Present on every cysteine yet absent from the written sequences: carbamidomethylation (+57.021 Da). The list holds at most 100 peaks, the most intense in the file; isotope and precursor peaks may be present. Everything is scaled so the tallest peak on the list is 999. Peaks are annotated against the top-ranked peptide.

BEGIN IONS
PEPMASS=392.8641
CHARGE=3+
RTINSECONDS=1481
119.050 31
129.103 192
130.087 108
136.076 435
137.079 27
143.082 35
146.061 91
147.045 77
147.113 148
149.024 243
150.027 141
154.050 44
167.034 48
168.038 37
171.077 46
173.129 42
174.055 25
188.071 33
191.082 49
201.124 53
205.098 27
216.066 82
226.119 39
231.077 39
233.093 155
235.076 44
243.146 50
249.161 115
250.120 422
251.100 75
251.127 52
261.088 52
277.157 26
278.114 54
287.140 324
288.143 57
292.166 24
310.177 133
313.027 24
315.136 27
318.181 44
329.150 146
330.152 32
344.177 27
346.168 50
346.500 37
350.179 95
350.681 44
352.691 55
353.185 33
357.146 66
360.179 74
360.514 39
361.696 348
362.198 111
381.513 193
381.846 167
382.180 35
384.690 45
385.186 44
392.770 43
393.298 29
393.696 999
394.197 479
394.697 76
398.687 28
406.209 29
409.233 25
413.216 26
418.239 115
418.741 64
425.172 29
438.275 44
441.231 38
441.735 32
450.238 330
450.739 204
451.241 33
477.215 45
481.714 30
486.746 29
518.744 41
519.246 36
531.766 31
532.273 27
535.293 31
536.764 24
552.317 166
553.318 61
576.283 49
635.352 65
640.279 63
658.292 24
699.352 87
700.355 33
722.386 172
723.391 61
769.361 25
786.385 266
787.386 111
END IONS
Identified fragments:
y1-H2O	129.103
y1-NH3	130.087
immonium Y	136.076
immonium Y M+1	137.079
y1	147.113
a2	250.120
b2-NH3	261.088
b2	278.114
y2-H2O	292.166
y2	310.177
y5-CH4SO++	318.181
y5++	350.179
y5++ M+1	350.681
y6-H2O++	384.690
y6-NH3++	385.186
int(NKY)	406.209
y7-CH4SO++	418.239
y7-CH4SO++ M+1	418.741
y3	438.275
y7-H2O++	441.231
y7-H2O++ M+1	441.735
y7++	450.238
y7++ M+1	450.739
y7++ M+2	451.241
int(SM[Oxidation]NK)	477.215
y8++	531.766
y8++ M+1	532.273
y4-NH3	535.293
y4	552.317
y4 M+1	553.318
y5-CH4SO	635.352
y5	699.352
y5 M+1	700.355
y6-CH4SO	722.386
y6-CH4SO M+1	723.391
y6-NH3	769.361
y6	786.385
y6 M+1	787.386
Plausible peptides:
#1 NYLSM[Oxidation]NKYK	0.99
Modifications: oxidation on M5
Error: +5.1 ppm
From protein: Beta-galactoside alpha-2,6-sialyltransferase 1 (ST6GAL1, P15907)
Species: Homo sapiens

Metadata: The origin of the sample is Homo sapiens. The digesting enzyme was trypsin. Tandem mass spectra were obtained by HCD.